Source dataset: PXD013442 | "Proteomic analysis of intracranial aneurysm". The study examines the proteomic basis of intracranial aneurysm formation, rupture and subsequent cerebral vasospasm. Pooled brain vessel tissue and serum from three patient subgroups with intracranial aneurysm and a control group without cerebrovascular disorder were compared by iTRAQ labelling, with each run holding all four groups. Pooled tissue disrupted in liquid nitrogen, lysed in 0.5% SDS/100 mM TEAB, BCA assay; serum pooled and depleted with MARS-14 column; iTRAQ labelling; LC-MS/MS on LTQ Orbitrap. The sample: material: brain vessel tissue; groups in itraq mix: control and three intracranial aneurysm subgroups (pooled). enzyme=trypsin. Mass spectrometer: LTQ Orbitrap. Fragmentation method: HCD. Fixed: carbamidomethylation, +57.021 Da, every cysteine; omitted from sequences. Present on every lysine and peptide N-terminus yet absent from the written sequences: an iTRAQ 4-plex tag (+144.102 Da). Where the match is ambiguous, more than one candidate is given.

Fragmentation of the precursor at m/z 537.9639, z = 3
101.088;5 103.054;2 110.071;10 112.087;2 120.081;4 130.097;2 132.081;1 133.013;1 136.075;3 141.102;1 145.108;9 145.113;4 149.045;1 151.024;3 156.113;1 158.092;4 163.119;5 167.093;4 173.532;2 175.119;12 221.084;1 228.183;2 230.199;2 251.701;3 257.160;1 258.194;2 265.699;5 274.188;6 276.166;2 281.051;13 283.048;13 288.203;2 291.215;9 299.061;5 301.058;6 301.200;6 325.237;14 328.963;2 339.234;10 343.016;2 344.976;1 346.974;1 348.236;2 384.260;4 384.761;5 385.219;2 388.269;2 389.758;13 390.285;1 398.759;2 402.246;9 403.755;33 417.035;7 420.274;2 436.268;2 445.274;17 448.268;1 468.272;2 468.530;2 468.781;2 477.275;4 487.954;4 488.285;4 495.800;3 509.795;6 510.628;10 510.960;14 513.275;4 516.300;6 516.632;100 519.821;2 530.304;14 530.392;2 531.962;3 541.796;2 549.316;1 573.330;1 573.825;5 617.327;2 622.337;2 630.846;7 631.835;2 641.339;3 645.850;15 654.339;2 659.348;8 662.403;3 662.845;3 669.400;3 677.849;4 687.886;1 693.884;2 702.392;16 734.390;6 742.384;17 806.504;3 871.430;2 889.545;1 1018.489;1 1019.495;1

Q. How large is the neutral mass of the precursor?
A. 1610.870 Da [(m/z − 1.00728) × 3].

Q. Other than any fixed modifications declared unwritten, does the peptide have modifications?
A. Yes. On the peptide: oxidation on M5.

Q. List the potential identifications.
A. IKFEM[+15.9949]EQNLR
Probability: 0.99

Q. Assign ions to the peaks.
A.
y1: 175.119
y2: 288.203
y3: 402.246
y4: 530.304
y5: 659.348
y9^2+: 677.849
b1: 258.194
b2: 530.392
b2^2+: 265.699
b3^2+: 339.234
b4: 806.504
b4^2+: 403.755
b5^2+: 477.275
b6^2+: 541.796
b8^2+: 662.845
y1-NH3: 158.092
y3-NH3: 385.219
y4-NH3: 513.275
y5-H2O: 641.339
y6-CH4SO: 742.384
y7-CH4SO: 871.430
y9-CH4SO^2+: 645.850
b5-CH4SO: 889.545
b5-H2O^2+: 468.272
a1: 230.199
p-CH4SO^3+: 516.632
p-H2O^3+: 531.962
internal-KFE: 549.316
immonium R-NH3: 112.087
immonium F: 120.081
cleaved tag: 145.108

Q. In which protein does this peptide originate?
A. Keratin, type I cytoskeletal 9 (KRT9, P35527), residues 241 to 250.

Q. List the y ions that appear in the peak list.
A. y1, y2, y3, y4, y5 and y9.

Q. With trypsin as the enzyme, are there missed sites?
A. Missed cleavage count: 1; located after K2.

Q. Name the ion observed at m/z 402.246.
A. The peak at m/z 402.246 is y3: the last 3 residues (NLR), charge 1+.